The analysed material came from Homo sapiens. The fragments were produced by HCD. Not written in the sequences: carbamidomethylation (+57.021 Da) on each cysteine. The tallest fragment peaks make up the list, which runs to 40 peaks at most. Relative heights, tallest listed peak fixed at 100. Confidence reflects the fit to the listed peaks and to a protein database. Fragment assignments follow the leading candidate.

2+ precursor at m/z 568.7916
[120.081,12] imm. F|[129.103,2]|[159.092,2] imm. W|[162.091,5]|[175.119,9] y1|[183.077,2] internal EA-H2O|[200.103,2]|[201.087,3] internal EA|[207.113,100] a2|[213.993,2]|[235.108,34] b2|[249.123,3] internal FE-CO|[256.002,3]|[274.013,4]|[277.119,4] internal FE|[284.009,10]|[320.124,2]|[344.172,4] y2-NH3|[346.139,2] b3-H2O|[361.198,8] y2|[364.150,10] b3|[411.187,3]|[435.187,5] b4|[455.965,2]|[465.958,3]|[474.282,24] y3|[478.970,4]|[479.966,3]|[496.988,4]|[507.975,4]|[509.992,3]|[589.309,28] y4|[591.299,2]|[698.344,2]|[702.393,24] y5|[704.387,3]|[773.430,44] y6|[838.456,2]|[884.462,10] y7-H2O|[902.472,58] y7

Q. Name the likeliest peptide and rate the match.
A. SFEALDIWR (0.99)

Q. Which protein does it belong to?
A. Ras-related protein Rab-7b (RAB7B, Q96AH8), residues 95 to 103.

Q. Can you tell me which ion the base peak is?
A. The peak at m/z 207.113 is the ion a2, which here means the first 2 residues (SF), charge 1+, minus CO.

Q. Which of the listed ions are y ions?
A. y1, y2, y3, y4, y5, y6 and y7.

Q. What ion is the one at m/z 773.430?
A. It is y6 at m/z 773.430: the last 6 residues (ALDIWR), charge 1+.